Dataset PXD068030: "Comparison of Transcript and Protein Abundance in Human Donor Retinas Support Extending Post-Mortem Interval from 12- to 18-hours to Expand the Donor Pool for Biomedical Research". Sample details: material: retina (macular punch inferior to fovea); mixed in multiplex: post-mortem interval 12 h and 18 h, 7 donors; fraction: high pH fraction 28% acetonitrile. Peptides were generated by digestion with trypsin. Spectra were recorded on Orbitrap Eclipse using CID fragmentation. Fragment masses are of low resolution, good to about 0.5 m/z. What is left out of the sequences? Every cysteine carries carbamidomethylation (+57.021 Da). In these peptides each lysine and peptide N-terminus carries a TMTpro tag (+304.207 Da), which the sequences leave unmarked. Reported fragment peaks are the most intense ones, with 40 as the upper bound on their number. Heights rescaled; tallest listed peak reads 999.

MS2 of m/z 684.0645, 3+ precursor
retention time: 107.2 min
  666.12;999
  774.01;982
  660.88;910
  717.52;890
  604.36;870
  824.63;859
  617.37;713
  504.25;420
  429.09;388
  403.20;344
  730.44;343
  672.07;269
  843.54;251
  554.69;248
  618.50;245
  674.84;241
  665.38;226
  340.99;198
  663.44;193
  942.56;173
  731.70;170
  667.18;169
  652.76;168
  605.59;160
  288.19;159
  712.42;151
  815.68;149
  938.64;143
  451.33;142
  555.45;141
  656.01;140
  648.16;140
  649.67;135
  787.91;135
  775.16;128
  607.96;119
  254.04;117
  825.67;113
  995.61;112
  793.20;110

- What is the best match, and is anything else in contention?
  VLEM[Oxidation]SDIVLLITDIR 99%

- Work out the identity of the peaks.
  288.19: y2, 403.20: y3, 504.25: y4, 554.69: b7 2+, 604.36: b8 2+, 617.37: y5, 618.50: y5 iso1, 660.88: b9 2+, 712.42: y6-H2O, 717.52: b10 2+, 730.44: y6, 774.01: b11 2+, 815.68: b12-H2O 2+ or y14-NH3 2+, 824.63: b12 2+, 843.54: y7, 938.64: b14 2+, 942.56: y8, 995.61: b6

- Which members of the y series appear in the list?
  y2, y3, y4, y5, y6, y7 and y8.

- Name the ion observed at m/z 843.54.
  That peak, m/z 843.54, is y7: the last 7 residues (LLITDIR), charge 1+.

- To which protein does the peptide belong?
  Guanine nucleotide-binding protein-like 1 (GNL1, P36915), residues 184 to 198.

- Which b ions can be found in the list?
  b6, b7, b8, b9, b10, b11, b12 and b14.